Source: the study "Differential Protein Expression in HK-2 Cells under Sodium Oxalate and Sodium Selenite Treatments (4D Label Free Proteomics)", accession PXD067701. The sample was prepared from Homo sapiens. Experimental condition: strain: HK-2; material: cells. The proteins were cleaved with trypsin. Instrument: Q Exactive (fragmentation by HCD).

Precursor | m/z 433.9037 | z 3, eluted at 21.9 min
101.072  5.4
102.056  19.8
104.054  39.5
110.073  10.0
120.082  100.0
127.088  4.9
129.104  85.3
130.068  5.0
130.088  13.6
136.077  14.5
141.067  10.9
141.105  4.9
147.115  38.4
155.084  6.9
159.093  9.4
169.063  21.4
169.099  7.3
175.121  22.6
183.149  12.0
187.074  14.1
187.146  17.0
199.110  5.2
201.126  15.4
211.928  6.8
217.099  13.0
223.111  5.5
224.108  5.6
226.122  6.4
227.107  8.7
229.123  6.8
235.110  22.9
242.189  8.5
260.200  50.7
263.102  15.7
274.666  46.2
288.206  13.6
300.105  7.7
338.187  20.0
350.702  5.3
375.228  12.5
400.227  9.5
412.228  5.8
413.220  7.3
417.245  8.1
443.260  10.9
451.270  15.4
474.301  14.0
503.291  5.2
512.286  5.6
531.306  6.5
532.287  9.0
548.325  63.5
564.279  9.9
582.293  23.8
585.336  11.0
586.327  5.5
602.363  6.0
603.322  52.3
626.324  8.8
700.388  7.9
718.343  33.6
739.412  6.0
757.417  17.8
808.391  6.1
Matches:
- EGDLKGPEVDIK [low]
- EGDLKGPEVDLK [low]
Matched peaks (top candidate):
y_1 +K 147.115
y_2 +I 260.200
y_3 +D 375.228
y_4 +V 474.301
y_6 +PE 700.388
y_6++ 350.702
y_7 +G 757.417
y_8++ +K 443.260
b_2 +EG 187.074
y_1-H2O 129.104
y_1-NH3 130.088
y_2-H2O 242.189
y_5-H2O 585.336
y_7-H2O 739.412
b_2-H2O 169.063
b_6-H2O 582.293
b_8-H2O 808.391
a_1 102.056